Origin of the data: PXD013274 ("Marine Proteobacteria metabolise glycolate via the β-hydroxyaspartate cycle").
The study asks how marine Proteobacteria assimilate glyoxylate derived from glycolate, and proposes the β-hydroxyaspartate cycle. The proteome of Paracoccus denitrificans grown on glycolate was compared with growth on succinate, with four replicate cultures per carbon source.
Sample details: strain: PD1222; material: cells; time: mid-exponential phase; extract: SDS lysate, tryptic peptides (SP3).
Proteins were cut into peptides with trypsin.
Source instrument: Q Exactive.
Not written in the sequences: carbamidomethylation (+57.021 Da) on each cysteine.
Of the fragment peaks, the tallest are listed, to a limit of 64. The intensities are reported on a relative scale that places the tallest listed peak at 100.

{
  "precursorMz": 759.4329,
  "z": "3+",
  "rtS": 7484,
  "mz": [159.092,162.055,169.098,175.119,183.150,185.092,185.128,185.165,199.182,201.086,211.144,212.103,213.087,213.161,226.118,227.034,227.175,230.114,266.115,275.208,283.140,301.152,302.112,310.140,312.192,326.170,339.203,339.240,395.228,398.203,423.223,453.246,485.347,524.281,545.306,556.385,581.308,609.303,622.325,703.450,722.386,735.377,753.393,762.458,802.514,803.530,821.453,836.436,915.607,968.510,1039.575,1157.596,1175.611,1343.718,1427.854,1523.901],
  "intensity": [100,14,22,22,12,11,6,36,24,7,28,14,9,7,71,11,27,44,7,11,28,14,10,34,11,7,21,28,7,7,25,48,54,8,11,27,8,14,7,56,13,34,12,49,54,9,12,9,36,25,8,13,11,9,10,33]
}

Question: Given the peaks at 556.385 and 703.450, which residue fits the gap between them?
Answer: With a residue mass of 147.068, phenylalanine (F) matches the gap of 147.065.

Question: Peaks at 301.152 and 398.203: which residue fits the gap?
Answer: The observed gap, 97.051, agrees with the residue mass of proline (P), 97.053.

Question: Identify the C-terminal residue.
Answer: Lysine (K).

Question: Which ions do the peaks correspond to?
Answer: 275.208 y2+, 485.347 y4+, 556.385 y5+, 703.450 y6+, 802.514 y7+, 915.607 y8+, 1523.901 y13+, 762.458 y13++, 230.114 b2+, 301.152 b3+, 398.203 b4+, 753.393 b7+, 1175.611 b11+, 212.103 b2-H2O+, 213.087 b2-NH3+, 283.140 b3-H2O+, 622.325 b6-NH3+, 735.377 b7-H2O+, 1157.596 b11-H2O+, 169.098 int. AP, 183.150 int. PI-CO, 185.165 int. LV-CO, 211.144 int. PI, 213.161 int. LV, 226.118 int. PQ, 310.140 int. PPD, 326.170 int. PDL, 339.203 int. PQL, 339.240 int. PIK, 423.223 int. PPDL, 453.246 int. PQLN, 609.303 int. PPDLW, 722.386 int. PPDLWL, 159.092 imm(W)

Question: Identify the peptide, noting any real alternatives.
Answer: QTAPQLNPPDLWLVFAPIKK 0.99

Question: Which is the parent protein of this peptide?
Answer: Ribosomal RNA small subunit methyltransferase E (Pden_0624, A1AZP2), residues 69 to 88.